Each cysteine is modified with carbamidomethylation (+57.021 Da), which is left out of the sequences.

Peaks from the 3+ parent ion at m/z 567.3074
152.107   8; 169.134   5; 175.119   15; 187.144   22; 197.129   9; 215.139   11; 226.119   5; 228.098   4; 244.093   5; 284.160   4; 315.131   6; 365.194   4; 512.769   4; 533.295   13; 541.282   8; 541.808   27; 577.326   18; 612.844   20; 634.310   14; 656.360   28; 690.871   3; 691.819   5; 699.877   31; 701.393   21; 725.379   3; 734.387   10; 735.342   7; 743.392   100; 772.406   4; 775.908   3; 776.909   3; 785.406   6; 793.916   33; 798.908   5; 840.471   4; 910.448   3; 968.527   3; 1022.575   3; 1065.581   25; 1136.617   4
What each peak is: y1 at 175.119; a2 at 187.144; b2-H2O at 197.129; b2 at 215.139; int PQ at 226.119; b3-H2O at 284.160; y9-NH3²⁺ at 533.295; y9²⁺ at 541.808; y10²⁺ at 577.326; y11²⁺ at 612.844; y12²⁺ at 656.360; y13²⁺ at 699.877; y6 at 701.393; y14-H2O²⁺ at 734.387; y14²⁺ at 743.392; y15-NH3²⁺ at 785.406; y15²⁺ at 793.916; y7-NH3 at 840.471; y8-NH3 at 968.527; y9-NH3 at 1065.581; y10-NH3 at 1136.617
Call: LTSSSAAPQRPISTQR (confidence 0.99)
Modified residues: none | Calculated mass: 1698.9013 Da | Share of listed intensity explained: 81% | From protein: Microtubule-associated protein RP/EB family member 1 (MAPRE1, Q15691) | Taxon: Homo sapiens | Precursor neutral mass: 1698.900 Da

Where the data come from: Organism: Homo sapiens. Pilot test of a modified Multiplexed Inhibitor Bead (MIB) assay, where kinases captured on beads carrying covalently bound inhibitors are released by on-bead trypsin digestion. This dataset holds triplicate runs acquired on three different days to assess the assay's reproducibility. The wider study uses three human cancer cell lines treated with cisplatin and docetaxel. Cell lysate kinase enrichment on beads with three covalently bound kinase inhibitors (MIB assay), on-column trypsin digestion elution; LC-MS/MS on Q Exactive. The spectra were recorded with HCD fragmentation.